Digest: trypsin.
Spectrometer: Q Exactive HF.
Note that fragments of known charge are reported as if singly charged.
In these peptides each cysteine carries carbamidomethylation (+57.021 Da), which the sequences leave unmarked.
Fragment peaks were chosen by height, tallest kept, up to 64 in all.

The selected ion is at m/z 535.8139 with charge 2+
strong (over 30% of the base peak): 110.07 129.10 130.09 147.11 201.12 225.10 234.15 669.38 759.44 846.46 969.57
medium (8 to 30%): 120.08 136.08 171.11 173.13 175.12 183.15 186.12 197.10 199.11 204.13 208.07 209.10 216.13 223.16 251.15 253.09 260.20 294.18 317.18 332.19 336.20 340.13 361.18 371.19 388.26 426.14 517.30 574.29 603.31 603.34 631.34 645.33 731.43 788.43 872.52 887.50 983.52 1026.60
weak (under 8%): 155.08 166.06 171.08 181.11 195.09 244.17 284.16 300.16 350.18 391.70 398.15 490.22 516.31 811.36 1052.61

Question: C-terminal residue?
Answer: K (lysine).

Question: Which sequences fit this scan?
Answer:
  TPIKDALGAGK - 99%

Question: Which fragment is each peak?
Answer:
* 129.10 = y1-H2O
* 147.11 = y1
* 759.44 = y8
* 130.09 = y1-NH3
* 969.57 = y10
* 631.34 = y7
* 872.52 = y9
* 204.13 = y2
* 199.11 = b2
* 186.12 = y2-H2O
* 171.11 = a2
* 294.18 = b3-H2O
* 332.19 = y4
* 516.31 = y6
* 300.16 = int. DAL